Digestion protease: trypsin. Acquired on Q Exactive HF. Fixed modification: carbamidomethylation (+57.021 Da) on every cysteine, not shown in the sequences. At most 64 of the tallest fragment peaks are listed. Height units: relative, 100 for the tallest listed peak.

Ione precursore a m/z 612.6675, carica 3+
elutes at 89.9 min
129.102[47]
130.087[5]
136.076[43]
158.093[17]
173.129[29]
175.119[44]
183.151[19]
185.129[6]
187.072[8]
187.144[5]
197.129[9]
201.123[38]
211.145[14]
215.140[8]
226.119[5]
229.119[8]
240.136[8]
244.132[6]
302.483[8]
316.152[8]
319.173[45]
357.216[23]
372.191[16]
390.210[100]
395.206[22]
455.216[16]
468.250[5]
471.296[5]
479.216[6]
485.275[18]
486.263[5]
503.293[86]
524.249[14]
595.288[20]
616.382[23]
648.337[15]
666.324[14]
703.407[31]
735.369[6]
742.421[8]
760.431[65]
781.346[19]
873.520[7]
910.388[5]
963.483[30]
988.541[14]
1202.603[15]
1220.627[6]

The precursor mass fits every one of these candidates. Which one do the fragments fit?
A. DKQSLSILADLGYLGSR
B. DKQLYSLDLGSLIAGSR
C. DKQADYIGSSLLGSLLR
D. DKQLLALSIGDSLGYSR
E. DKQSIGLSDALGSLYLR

B (DKQLYSLDLGSLIAGSR).

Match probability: 0.98
Peaks accounted for: 136.076: imm Y, 158.093: y1-NH3, 173.129: int(SL-CO), 175.119: y1, 185.129: int(IA), 201.123: int(SL), 226.119: b2-H2O, 229.119: int(LD), 244.132: b2, 316.152: b5-NH3^2+, 319.173: y3, 372.191: b3, 390.210: y4, 468.250: b4-NH3, 479.216: int(YSLD), 485.275: b4, 486.263: y5-NH3, 503.293: y5, 616.382: y6, 648.337: b5, 703.407: y7, 735.369: b6, 742.421: y8-H2O, 760.431: y8, 873.520: y9, 963.483: b8, 988.541: y10, 1202.603: b11-H2O, 1220.627: b11